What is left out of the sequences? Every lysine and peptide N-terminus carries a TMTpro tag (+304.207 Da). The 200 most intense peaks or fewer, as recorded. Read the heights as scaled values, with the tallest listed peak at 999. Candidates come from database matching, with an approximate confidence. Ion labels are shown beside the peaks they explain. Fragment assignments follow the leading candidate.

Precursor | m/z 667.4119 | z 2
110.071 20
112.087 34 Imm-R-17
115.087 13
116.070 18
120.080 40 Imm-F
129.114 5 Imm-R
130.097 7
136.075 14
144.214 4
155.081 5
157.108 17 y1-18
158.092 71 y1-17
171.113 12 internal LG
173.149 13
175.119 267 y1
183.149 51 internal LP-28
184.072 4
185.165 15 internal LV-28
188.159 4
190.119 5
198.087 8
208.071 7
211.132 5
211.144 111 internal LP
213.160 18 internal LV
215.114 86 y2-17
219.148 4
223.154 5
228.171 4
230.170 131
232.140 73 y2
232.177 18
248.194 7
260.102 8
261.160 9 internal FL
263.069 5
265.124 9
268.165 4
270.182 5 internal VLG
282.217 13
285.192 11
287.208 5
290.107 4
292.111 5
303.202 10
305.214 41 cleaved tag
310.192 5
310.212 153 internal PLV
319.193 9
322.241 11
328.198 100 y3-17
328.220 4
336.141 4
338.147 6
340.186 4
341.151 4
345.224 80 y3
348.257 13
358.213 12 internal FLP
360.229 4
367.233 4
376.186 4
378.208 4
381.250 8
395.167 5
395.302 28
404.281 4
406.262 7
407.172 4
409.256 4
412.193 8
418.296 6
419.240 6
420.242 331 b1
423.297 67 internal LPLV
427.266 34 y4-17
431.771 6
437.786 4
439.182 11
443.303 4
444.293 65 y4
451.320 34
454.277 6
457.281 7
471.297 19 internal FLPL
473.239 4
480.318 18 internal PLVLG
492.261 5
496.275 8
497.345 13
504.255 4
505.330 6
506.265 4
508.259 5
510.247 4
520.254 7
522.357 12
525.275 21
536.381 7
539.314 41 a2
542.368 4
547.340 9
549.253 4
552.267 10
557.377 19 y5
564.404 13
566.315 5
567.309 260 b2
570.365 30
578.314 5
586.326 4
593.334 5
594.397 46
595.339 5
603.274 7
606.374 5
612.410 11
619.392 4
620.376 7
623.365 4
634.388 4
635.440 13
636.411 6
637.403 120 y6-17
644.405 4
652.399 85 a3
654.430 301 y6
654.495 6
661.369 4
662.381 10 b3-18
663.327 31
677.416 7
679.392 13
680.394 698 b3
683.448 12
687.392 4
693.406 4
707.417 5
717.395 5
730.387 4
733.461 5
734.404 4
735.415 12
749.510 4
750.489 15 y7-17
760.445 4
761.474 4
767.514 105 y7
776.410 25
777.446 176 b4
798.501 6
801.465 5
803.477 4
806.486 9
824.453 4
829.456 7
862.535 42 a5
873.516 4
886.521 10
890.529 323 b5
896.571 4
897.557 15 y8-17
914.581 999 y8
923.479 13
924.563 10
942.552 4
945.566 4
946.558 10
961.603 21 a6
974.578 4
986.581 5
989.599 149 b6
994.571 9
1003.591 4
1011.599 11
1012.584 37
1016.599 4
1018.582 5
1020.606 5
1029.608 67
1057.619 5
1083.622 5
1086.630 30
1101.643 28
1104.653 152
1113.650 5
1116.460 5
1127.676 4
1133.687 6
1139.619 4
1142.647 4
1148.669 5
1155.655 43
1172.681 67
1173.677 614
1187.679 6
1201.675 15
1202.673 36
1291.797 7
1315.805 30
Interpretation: DFLPLVLGR
Conf.: very high
Modified residues: only the fixed ones | Chemical formula: C57[13C]7H105N13[15N]2O15 | Calculated monoisotopic mass: 1332.8090 Da | Precursor error: +0.2 ppm | Share of listed intensity explained: 68% | From protein: Eosinophil peroxidase (Epx, P49290) | Location: 434-442 | Taxon: Mus musculus | Stretches of unproven order: none

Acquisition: Source organism: Mus musculus. Experimental condition: strain: C57BL/6J; genotype: wild type; mixed in run: ages 6, 15, 24 and 30 months. The protease used was trypsin. The spectra were recorded on Orbitrap Fusion Lumos.